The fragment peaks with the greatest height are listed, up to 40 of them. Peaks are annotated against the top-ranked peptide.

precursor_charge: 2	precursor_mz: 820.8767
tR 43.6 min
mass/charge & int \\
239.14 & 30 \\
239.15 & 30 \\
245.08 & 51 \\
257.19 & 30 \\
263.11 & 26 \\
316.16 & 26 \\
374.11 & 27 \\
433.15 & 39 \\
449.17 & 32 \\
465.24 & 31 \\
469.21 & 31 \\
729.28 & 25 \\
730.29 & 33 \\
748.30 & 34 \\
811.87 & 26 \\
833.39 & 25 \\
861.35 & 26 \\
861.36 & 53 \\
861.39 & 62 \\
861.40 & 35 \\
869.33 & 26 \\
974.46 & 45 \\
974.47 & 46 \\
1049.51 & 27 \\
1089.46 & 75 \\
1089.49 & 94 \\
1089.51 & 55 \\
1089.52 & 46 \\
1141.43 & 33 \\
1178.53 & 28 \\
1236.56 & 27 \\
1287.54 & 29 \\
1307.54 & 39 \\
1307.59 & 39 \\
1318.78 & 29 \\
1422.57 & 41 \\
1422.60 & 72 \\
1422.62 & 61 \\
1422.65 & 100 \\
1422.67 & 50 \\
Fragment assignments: 245.08 = b2 +DE, 374.11 = b3 +E, 748.30 = b6 +MKD, 861.36 = b7 +L, 974.46 = b8 +L, 1089.49 = b9 +D, 1236.56 = b10 +F, 1307.59 = b11 +A, 1422.62 = b12 +D, 316.16 = y3-18, 730.29 = b6-18, 811.87 = precursor-18^2, 449.17 = int(DFAD)
Putative peptide: DEEMKDLLDFADVT (0.99)
Calculated monoisotopic mass: 1639.7287 Da
Error: +6.2 ppm
Bond coverage: 9 of 13
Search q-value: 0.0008
From protein: Dermatan-sulfate epimerase (DSE, Q9UL01)
Position in protein: 853-866
Measured neutral mass: 1639.739 Da
Stretches of unproven order: D1-E2, M4-D6, V13-T14

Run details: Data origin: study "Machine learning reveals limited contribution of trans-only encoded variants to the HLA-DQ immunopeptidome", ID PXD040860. organism=Homo sapiens. The sample: run type: fraction series; strain: IHW09063; material: HLA-homozygous B lymphoblastoid cells; medium: RPMI with 15% fetal bovine serum and sodium pyruvate; extract: HLA-DQ-bound peptides (SPVL3 antibody affinity eluate); fraction: RP-HPLC fraction 25. Take into account that no protease digestion was applied to these peptides. The data come from TripleTOF 5600.